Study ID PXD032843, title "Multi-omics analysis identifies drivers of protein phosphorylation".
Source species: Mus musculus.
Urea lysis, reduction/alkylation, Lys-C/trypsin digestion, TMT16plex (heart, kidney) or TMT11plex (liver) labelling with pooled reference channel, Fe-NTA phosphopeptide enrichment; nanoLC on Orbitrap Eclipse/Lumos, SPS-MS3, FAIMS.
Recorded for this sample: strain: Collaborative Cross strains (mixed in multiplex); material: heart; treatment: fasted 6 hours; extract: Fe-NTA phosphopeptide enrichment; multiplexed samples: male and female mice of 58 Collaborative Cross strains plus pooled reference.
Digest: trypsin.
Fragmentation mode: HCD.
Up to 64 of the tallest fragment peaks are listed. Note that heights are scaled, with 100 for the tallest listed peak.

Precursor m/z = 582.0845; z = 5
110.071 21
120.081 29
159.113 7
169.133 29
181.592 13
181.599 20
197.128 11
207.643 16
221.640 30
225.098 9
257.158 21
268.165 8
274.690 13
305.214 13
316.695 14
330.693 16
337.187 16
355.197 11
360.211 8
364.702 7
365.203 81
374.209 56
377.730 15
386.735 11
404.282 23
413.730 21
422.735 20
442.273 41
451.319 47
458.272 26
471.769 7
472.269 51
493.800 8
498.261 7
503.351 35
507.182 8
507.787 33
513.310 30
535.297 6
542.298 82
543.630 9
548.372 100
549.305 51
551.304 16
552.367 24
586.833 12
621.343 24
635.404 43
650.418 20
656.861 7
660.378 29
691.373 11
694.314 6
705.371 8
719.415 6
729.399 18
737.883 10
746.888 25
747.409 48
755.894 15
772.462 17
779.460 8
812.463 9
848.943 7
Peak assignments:
451.319,y1 +K(tmtpro)
548.372,y2 +P
274.690,y2++
635.404,y3 +S
772.462,y4 +H
386.735,y4++
493.800,y6++ +TL
586.833,y8++ +GE
442.273,b1 +(tmtpro)-H
221.640,b1++
513.310,b2 +A
257.158,b2++
660.378,b3 +F
330.693,b3++
747.409,b4 +S
374.209,b4++
422.735,b5++ +P
472.269,b6++ +V
507.787,b7++ +A
377.730,y4-H2O++
621.343,y9-H3PO4++
656.861,y10-H3PO4++
729.399,b4-H2O
365.203,b4-H2O++
413.730,b5-H2O++
542.298,b8-H3PO4++
719.415,a4
169.133,int. PV-CO
197.128,int. PV
225.098,int. HS
268.165,int. PVA
355.197,int. SPVA
110.071,Imm-H
120.081,Imm-F
305.214,cleaved tag
Possible peptides: {"(tmtpro)-HAFSPVAS(ph)VESAS(ph)GETLHSPK(tmtpro)": "60%", "(tmtpro)-HAFSPVASVES(ph)AS(ph)GETLHSPK(tmtpro)": "35%"}
Too few site-determining ions to place the modification firmly.